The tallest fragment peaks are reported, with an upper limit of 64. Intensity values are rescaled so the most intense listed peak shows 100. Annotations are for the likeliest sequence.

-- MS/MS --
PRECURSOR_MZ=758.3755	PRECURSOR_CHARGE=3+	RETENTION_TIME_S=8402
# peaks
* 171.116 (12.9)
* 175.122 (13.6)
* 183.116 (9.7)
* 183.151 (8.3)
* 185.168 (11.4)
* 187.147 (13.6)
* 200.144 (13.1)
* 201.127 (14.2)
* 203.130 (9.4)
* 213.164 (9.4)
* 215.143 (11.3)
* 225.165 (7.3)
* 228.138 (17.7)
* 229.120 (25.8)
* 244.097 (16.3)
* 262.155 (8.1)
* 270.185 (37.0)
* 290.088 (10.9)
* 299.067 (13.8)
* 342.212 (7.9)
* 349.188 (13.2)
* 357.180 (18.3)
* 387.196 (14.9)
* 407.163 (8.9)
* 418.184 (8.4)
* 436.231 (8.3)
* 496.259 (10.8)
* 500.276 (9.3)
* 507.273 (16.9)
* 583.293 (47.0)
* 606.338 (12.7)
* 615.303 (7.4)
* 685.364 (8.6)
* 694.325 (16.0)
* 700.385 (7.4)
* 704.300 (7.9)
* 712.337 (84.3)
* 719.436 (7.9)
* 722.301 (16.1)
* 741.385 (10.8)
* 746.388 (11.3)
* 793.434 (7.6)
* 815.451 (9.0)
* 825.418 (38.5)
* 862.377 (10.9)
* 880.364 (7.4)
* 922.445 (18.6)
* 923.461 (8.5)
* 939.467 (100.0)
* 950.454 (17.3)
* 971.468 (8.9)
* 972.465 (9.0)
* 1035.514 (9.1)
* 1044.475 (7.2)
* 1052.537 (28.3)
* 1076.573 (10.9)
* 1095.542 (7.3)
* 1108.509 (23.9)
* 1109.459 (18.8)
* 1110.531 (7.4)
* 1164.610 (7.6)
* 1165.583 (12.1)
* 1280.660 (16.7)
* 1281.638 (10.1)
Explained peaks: y_1 175.12; y_2 262.16; y_3 349.19; y_4 496.26; y_5 583.29; y_6 712.34; y_7 825.42; y_8 939.47; y_11 1280.66; b_7 722.30; b_9 880.36; y_6-H2O 694.33; y_8-NH3 922.45; y_9-NH3 1035.51; int. NIE 357.18; int. DISA 387.20
Peptide call: SSMGMDISAIDLINIESFSSR
Confidence in the match: firm
Other candidates: -
Modified residues: none; Elemental formula: C95H157N25O35S2; Bonds covered: 11 of 20; Protein: Nucleolar protein 56 (NOP56, O00567); Species: Homo sapiens; Observed mass: 2272.105 Da

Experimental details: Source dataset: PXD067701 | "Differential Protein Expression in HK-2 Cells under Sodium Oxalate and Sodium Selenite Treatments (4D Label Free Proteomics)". Organism(s): Homo sapiens. Experimental condition: strain: HK-2; material: cells; treatment: sodium oxalate. Protease used: trypsin. These are HCD spectra acquired on Q Exactive.